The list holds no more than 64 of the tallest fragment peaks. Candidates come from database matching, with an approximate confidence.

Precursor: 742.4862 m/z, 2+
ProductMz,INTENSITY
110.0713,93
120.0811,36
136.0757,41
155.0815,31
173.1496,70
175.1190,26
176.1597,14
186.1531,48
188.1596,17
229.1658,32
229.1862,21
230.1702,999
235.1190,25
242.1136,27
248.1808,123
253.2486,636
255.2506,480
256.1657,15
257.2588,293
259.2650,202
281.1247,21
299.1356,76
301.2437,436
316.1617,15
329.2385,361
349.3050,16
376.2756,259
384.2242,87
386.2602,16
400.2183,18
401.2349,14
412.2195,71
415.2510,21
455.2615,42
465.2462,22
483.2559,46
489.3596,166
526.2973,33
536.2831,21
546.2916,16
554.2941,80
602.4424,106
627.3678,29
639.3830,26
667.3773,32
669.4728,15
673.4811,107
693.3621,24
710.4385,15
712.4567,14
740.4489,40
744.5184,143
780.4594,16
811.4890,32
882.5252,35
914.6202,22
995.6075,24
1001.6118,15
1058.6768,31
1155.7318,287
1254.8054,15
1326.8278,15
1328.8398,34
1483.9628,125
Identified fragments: 230.1702 intact tag | 242.1136 int(PGS) | 256.1657 int(IAA) | 299.1356 int(PGSG) | 301.2437 a1 | 329.2385 b1 | 376.2756 y1 | 412.2195 int(PGSGI) | 483.2559 int(PGSGIA) | 489.3596 y2 | 602.4424 y3 | 627.3678 b5 | 673.4811 y4 | 712.4567 a6 | 740.4489 b6 | 744.5184 y5 | 811.4890 b7 | 882.5252 b8 | 914.6202 y7 | 995.6075 b9 | 1058.6768 y9 | 1155.7318 y10 | 1483.9628 parent
Possible sequences:
1. (+229.16)-VPGSGIAALLK(+229.16) 0.99
Modified residues: a TMT 6/10/11-plex tag on the N-terminus and a TMT 6/10/11-plex tag on K11
Calculated mass: 1482.9539 Da
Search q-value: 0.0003
Measured neutral mass: 1482.958 Da
Order not shown by the fragments: G3-S4

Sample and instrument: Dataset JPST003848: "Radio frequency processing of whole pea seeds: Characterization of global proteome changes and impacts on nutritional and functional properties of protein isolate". Material from Lathyrus oleraceus subsp. oleraceus was analysed. The digest was prepared with trypsin. The instrument in this experiment was Q Exactive.